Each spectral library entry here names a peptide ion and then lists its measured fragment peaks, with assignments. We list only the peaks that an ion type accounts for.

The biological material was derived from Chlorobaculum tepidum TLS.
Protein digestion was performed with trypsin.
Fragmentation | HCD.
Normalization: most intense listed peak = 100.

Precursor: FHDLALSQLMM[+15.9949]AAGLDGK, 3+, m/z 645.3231
1156.580,24.5% <b10>
1025.542,34.0% <b9>
912.458,54.9% <b8>
909.417,61.3% <y9>
845.417,69.5% <y9-CH4SO>
784.396,28.3% <b7>
778.377,70.2% <y8>
766.388,27.0% <b7-H2O>
697.367,83.3% <b6>
669.371,19.2% <a6>
631.341,60.4% <y7>
584.282,100.0% <b5>
560.304,56.3% <y6>
489.267,72.1% <y5>
400.161,35.2% <b3>
319.160,29.4% <y3>
285.134,31.4% <b2>
204.134,60.1% <y2>
Chance of being right: 99%

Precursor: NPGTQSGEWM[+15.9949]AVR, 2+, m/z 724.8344
1173.560,50.5% <y11-CH4SO>
1116.547,39.7% <y10-CH4SO>
1079.489,39.5% <y9>
1015.494,40.7% <y9-CH4SO>
951.436,61.6% <y8>
887.436,100.0% <y8-CH4SO>
800.405,54.7% <y7-CH4SO>
678.333,25.2% <y5>
667.809,29.8% <y12++>
614.341,22.9% <y5-CH4SO>
481.204,31.5% <b5-NH3>
370.172,40.0% <b4>
353.147,18.4% <b4-NH3>
352.162,28.7% <b4-H2O>
269.124,46.2% <b3>
256.129,29.4% <int PGT>
252.098,24.3% <b3-NH3>
238.118,15.0% <int PGT-H2O>
212.103,56.0% <b2>
195.077,27.7% <b2-NH3>
Chance of being right: 99%

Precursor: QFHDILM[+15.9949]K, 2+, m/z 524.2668
772.402,45.1% <y6>
754.389,22.0% <b6>
737.363,37.0% <b6-NH3>
736.377,28.2% <b6-H2O>
708.403,51.2% <y6-CH4SO>
641.305,21.3% <b5>
635.344,37.5% <y5>
624.278,77.3% <b5-NH3>
623.293,43.5% <b5-H2O>
571.345,42.7% <y5-CH4SO>
515.756,72.6% <parent-NH3++>
515.263,75.8% <parent-H2O++>
511.194,100.0% <b4-NH3>
510.210,64.5% <b4-H2O>
479.262,27.8% <int HDIL>
456.319,23.4% <y4-CH4SO>
407.232,25.3% <y3>
396.167,28.4% <b3-NH3>
386.705,54.2% <y6++>
366.177,27.9% <int HDI>
354.706,46.1% <y6-CH4SO++>
294.148,59.1% <y2>
258.124,33.9% <b2-H2O>
248.139,33.7% <a2>
230.150,56.2% <y2-CH4SO>
Chance of being right: 99%